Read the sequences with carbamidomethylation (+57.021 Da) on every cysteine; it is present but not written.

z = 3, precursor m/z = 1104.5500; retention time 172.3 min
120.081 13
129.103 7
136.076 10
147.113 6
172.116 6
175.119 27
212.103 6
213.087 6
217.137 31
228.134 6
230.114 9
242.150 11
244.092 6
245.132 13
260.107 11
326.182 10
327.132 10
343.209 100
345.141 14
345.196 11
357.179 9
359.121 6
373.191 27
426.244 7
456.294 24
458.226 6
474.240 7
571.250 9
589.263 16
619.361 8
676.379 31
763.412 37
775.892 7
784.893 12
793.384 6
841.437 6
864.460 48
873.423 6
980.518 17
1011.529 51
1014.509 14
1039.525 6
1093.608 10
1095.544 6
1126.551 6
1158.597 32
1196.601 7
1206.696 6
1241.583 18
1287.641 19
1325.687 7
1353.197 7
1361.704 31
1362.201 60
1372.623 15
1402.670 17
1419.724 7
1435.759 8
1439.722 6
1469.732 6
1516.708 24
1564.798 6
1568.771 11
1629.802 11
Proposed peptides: {"MLQTDPTARPTINELLNDEFFTSGYIPAR picked at isotope +1": 0.90}
Mods: none
Share of listed intensity explained: 84%
Bond coverage: 21 of 28
Protein match: Serine/threonine-protein kinase PLK1 (PLK1, P53350)
Residues: 285-313
Precursor neutral mass: 3310.628 Da (M+1 peak)
Order not fixed by the main ion series: M1-L2, P6-R9, P10-I12, P27-A28
Peaks accounted for:
y1 175.119
y3 343.209
y4 456.294
y5 619.361
y6 676.379
y7 763.412
y8 864.460
y9 1011.529
y10 1158.597
y11 1287.641
y12 1402.670
y13 1516.708
y14 1629.802
y24++ 1361.704
y26++ 1469.732
b2 245.132
b3 373.191
b4 474.240
b5 589.263
b9 1014.509
b12 1325.687
b13 1439.722
b14 1568.771
b14++ 784.893
b15++ 841.437
y3-NH3 326.182
y24-NH3++ 1353.197
b5-H2O 571.250
b14-H2O++ 775.892
a2 217.137
a3 345.196
internal QT-H2O 212.103
internal DP 213.087
internal IN 228.134
internal QT 230.114
internal LQ 242.150
internal NE 244.092
internal QTD-H2O 327.132
internal QTD 345.141
internal INE 357.179
internal NDE 359.121
internal PTAR 426.244
internal LQTD 458.226
imm F 120.081
imm Y 136.076
y24++ isotope 1362.201

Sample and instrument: The sample comes from Homo sapiens. Sample conditions: run type: fraction series; strain: HEK293; material: cells; dose: 250 µg peptide; fraction: 02. Peptides were generated by digestion with trypsin. Ion dissociation was performed by HCD.